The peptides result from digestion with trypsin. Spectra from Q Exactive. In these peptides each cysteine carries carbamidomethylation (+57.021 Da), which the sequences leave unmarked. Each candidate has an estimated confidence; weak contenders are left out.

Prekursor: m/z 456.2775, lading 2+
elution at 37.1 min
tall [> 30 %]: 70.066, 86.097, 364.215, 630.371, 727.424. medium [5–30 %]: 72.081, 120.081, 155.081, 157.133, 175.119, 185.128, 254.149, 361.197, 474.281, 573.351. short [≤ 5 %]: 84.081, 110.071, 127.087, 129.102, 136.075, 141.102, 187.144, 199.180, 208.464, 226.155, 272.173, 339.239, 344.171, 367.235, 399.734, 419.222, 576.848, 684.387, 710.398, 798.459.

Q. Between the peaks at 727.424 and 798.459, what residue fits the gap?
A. Difference 71.035, in line with alanine (A) (residue mass 71.037).

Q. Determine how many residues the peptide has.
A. Its length is 8 residues.

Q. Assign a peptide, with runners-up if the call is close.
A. IAPGVIWR
ID confidence: confident, 99%

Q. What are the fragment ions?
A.
- y6 2+, 364.215
- immonium P, 70.066
- y5, 630.371
- immonium L/I, 86.097
- y6, 727.424
- a2, 157.133
- y3, 474.281
- int PG, 155.081
- y4, 573.351
- b2, 185.128
- int PGV, 254.149
- y1, 175.119
- immonium V, 72.081
- y2, 361.197
- int PG-CO, 127.087
- y7, 798.459
- int PGVI, 367.235
- y2-NH3, 344.171
- y7 2+, 399.734
- y6-NH3, 710.398